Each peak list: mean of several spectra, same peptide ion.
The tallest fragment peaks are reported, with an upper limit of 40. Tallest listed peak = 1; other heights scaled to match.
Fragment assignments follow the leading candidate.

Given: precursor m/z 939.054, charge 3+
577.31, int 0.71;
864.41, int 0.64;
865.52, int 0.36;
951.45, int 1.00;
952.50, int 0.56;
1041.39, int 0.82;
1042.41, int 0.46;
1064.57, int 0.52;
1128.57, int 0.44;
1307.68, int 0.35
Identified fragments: 577.31 is y4 | 864.41 is y7 +SSI | 951.45 is y8 +S | 1064.57 is y9 +L | 865.52 is y7 isotope | 952.50 is y8 isotope
Interpretation: LADNDSDGSPM[Oxidation]DSDGEELSSSISEWR
Match probability: 0.60

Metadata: organism=Escherichia coli. Fragmentation = HCD. Expect fragment mass errors of up to 0.5 m/z.